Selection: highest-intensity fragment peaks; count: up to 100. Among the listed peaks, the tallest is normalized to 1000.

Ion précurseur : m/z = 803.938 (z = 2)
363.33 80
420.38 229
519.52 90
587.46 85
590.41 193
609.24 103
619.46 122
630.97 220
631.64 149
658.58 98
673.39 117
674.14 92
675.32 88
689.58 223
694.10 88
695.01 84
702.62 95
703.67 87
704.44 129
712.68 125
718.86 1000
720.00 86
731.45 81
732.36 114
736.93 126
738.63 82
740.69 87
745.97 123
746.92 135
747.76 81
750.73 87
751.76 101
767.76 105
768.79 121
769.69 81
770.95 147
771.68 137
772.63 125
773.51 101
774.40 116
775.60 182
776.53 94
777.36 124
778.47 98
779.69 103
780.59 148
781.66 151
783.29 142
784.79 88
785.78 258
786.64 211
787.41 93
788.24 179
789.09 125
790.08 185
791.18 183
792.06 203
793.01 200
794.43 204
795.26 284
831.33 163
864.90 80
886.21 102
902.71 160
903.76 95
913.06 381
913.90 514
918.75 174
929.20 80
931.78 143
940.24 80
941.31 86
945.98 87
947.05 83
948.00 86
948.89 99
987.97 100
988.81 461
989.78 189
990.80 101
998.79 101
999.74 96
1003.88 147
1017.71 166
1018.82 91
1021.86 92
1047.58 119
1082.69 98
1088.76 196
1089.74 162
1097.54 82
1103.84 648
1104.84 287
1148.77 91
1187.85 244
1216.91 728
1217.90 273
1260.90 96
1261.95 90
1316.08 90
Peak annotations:
363.33  a4
420.38  y4
519.52  y5
619.46  b6
658.58  b7-H2O or y13++
689.58  y7
795.26  prec-H2O++
931.78  y9
988.81  y10
989.78  y10 isotope
1017.71  b10
1018.82  b10 isotope
1088.76  b11
1089.74  b11 isotope
1103.84  y11
1104.84  y11 isotope
1187.85  b12
1216.91  y12
1217.90  y12 isotope
1316.08  y13
Top hit: YGAVLDGEIVAVSVSK, high
Cleavages seen: 9 of 15
Precursor neutral mass: 1605.861 Da

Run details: Taxon: Selaginella moellendorffii. Sample details: run type: fraction series; material: green tissue; extract: native protein extract, size exclusion chromatography; fraction: SEC fraction 26. Protease used: trypsin. Acquisition was done on Orbitrap Fusion Lumos. Fragments were measured at unit resolution, so match them within 0.5 m/z.